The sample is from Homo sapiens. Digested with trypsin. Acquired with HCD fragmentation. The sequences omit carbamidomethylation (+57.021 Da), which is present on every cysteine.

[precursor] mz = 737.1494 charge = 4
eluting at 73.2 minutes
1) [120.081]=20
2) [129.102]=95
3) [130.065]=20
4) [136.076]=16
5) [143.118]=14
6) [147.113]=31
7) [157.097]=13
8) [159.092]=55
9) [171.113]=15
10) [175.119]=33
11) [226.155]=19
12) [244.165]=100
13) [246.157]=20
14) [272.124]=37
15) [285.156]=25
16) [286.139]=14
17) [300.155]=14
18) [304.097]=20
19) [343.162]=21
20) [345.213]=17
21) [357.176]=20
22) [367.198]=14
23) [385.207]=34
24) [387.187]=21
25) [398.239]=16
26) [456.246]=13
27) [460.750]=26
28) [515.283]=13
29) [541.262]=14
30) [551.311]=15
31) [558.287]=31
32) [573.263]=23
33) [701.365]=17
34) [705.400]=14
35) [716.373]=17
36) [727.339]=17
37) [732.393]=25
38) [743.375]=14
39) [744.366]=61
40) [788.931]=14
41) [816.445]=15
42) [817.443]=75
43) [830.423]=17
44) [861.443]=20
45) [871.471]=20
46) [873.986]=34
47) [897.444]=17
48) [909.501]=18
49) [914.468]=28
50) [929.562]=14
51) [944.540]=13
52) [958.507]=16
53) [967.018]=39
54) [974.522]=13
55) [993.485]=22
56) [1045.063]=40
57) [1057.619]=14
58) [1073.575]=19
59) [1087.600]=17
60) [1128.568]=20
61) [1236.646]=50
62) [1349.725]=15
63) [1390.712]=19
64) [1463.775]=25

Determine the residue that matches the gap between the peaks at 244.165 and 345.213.
Delta = 101.048; match: threonine (T) (residue mass 101.048).

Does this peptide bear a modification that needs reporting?
Yes. Reportable: carbamylation on the N-terminus.

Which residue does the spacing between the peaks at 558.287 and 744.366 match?
The distance between the peaks is 186.079, which fits the residue mass of tryptophan (W), 186.079.

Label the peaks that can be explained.
129.102,y1-H2O
136.076,Y immonium
143.118,int(LG-CO)
147.113,y1
157.097,int(GV)
159.092,W immonium
171.113,int(LG)
226.155,y2-H2O
244.165,y2
272.124,int(GVD)
285.156,int(GLN)
286.139,int(VDA)
300.155,int(DAL)
343.162,int(GVDA)
345.213,y3
357.176,int(DALG)
385.207,int(LGVD)
387.187,int(GTDL)
398.239,int(LGLN)
541.262,b5-NH3
558.287,b5
716.373,a6
727.339,b6-NH3
732.393,y12++
744.366,b6
788.931,y13++
816.445,y7
817.443,y14++
873.986,y15++
897.444,b8-NH3
909.501,y16++
914.468,b8
944.540,y8
958.507,y17-NH3++
967.018,y17++
1045.063,y19++
1073.575,y9
1128.568,b10
1236.646,y10
1349.725,y11
1463.775,y12

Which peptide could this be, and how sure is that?
(+43.01)-KGTDLWLGVDALGLNIYEKDDKLTPK (high)